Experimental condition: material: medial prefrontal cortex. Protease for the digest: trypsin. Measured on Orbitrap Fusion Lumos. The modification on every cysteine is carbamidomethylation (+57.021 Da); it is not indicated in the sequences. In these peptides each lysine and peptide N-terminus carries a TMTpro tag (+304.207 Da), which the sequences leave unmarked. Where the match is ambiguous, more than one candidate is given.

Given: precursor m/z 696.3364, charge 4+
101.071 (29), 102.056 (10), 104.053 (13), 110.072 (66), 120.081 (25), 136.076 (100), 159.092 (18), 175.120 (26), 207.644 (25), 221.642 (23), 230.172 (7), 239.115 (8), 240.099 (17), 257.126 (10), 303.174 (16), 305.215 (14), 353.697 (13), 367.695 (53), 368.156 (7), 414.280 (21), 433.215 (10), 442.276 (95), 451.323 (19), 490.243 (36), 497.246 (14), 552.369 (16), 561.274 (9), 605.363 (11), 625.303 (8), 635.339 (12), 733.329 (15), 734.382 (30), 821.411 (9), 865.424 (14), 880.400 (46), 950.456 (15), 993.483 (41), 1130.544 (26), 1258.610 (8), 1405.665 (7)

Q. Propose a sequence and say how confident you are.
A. HYEMQQQQFQHLFQDWER
ID confidence: 99%

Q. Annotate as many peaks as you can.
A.
175.12,y1
490.24,y3
733.33,y5
880.40,y6
1130.54,y8
1258.61,y9
1405.67,y10
442.28,b1
221.64,b1^2
303.17,b2^2
734.38,b3
367.70,b3^2
865.42,b4
433.22,b4^2
993.48,b5
497.25,b5^2
561.27,b6^2
625.30,b7^2
950.46,y14-H2O^2
414.28,a1
257.13,int. QQ
101.07,Q immonium
102.06,E immonium
104.05,M immonium
110.07,H immonium
120.08,F immonium
136.08,Y immonium
159.09,W immonium
305.22,tag ion

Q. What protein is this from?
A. YLP motif-containing protein 1 (Ylpm1, Q9R0I7), residues 404 to 421.

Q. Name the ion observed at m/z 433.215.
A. It is b4^2 at m/z 433.215: the first 4 residues (HYEM), charge 2+.

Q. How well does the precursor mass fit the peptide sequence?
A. Theoretical m/z = 696.3333, thus error = +4.4 ppm.

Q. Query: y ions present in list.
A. y1, y3, y5, y6, y8, y9 and y10.